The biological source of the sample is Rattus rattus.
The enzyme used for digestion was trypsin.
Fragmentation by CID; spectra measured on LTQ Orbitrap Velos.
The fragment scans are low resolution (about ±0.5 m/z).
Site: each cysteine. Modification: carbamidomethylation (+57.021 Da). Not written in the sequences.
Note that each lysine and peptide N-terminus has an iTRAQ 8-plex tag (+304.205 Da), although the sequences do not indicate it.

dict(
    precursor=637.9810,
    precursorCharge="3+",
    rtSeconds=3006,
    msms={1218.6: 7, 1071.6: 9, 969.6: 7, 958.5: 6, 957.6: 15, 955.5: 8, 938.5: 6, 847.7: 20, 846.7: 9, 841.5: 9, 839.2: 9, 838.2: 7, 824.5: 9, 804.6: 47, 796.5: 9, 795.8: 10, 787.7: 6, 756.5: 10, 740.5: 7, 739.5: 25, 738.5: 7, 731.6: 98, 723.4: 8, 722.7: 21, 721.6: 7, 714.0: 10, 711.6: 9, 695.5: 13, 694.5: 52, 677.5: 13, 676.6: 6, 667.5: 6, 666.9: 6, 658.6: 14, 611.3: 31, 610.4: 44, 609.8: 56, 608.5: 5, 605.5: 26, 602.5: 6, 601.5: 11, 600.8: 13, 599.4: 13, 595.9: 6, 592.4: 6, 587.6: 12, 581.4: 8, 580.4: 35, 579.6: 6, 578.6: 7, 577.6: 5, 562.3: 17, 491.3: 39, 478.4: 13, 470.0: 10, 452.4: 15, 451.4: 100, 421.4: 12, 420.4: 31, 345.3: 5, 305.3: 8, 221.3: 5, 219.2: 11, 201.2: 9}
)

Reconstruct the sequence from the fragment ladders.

The precursor at m/z 637.9810, charge 3+, has a neutral mass of 1910.921 Da.

In the y series, reading runs from the C-terminus and begins at water plus a proton (19.018):
y1 451.4: +432.4 = K(+304.21)
y2 580.4: +129.0 = E
y3 694.5: +114.1 = N
y4 841.5: +147.0 = tentatively F, or M(+15.99)
y5 955.5: +114.0 = N
Intact peptide (MH+) less the final y ion: 956.4 = residues left unassigned

b ladder, read from the N-terminal end, beginning with a proton (1.007):
b1 420.4: +419.4 = D with the terminal +304.21
b2 491.3: +70.9 = A
b4 739.5: +248.2 = a mass that would fit F + T, or M(+15.99) + T
b? 957.6: +218.1 = a mass that would fit A + F, or A + M(+15.99), or M + S
b? 1071.6: +114.0 = N
b? 1218.6: +147.0 = tentatively F, or M(+15.99)
Difference between MH+ less water and the last b ion: 675.3 = residues left unassigned

Putting the steps together: DA[gap 248.2][gap 218.1]N[gap 147.0]NEK. This is not a full sequence.

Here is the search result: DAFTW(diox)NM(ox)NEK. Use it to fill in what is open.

248.2: FT, 248.116 by calculation
218.1: W(diox), 218.069 by calculation
147.0: M(ox), 147.035 by calculation
Peptide mass: 1910.929 Da (calculated).

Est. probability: 90%
Annotated peaks:
m/z 420.4: b1
m/z 421.4: b1 isotope
m/z 451.4: y1
m/z 452.4: y1 isotope
m/z 478.4: y5++
m/z 491.3: b2
m/z 580.4: y2
m/z 581.4: y2 isotope
m/z 587.6: y6++
m/z 600.8: b7-H2O++
m/z 609.8: b7++
m/z 666.9: b8++
m/z 677.5: y3-NH3
m/z 694.5: y3
m/z 695.5: y3 isotope
m/z 711.6: y8++
m/z 721.6: b4-H2O
m/z 722.7: b9-H2O++
m/z 731.6: b9++
m/z 739.5: b4
m/z 740.5: b4 isotope
m/z 824.5: y4-NH3
m/z 841.5: y4
m/z 938.5: y5-NH3
m/z 955.5: y5
m/z 957.6: b5
m/z 958.5: b5 isotope
m/z 1071.6: b6
m/z 1218.6: b7